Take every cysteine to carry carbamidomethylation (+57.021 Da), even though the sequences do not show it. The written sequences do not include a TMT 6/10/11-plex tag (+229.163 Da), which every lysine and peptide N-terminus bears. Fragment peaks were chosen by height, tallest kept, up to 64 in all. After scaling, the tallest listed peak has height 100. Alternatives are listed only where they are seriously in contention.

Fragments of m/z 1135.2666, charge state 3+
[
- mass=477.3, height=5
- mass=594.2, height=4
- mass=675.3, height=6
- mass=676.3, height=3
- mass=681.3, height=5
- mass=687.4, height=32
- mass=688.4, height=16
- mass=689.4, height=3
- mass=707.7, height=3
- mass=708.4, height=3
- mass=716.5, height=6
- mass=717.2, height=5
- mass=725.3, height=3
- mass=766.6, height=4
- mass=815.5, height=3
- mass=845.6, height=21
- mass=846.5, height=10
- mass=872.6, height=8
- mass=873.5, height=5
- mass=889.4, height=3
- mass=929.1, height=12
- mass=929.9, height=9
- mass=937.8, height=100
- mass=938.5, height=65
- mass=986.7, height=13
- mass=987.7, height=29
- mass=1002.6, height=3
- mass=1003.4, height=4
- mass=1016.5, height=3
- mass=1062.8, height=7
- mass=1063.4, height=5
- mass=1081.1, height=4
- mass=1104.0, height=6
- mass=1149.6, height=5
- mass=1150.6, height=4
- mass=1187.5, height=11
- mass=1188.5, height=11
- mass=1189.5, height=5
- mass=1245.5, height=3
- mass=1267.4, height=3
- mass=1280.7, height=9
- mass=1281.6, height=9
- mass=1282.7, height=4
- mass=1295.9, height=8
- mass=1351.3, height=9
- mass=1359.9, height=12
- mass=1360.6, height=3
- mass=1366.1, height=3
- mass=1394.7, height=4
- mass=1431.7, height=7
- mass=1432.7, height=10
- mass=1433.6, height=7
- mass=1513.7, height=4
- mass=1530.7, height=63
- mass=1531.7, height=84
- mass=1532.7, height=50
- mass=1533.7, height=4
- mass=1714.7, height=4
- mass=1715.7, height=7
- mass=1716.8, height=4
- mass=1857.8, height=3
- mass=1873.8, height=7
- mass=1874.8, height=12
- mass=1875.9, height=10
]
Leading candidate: M(ox)GQLGLGNQTDAVPSPAQIMYNGQPITK
Reliability: very strong
PTMs: oxidation on M1
Chemical formula: C142[13C]8H245N37[15N]2O46S2
Matched intensity: 41%
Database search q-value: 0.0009
Protein match: Protein RCC2 (RCC2, Q9P258)
Organism: Homo sapiens
Precursor neutral mass: 3402.778 Da
Fragment annotation: y2+ (477.3); b4+ (675.3); b4+ 13C (676.3); y4+ (687.4); y4+ 13C (688.4); y5+ (815.5); b6+ or y13++ (845.6); y6+ (872.6); y6+ 13C (873.5); y15++ (937.8); y7+ (986.7); b8+ (1016.5); b19++ (1062.8); y8+ (1149.6); y8+ 13C (1150.6); b10+ (1245.5); y9+ (1280.7); b11+ (1360.6); b12+ (1431.7); b13-NH3+ (1513.7); b13+ (1530.7); b15+ (1714.7)

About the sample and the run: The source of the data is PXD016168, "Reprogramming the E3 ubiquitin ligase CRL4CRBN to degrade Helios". The analysed material came from Homo sapiens. Conditions of this sample: run type: fraction series; strain: Jurkat; material: cells; health: T-cell acute lymphoblastic leukemia cell line; time: 4 hours; tmt channels: vehicle (DMSO) x3, ALV1 1 µM, ALV2 1 µM; fraction: 2. The protease used was trypsin. The mass spectrometer used was Orbitrap Fusion Lumos, with CID as the fragmentation method. Fragments were measured at unit resolution, so match them within 0.5 m/z.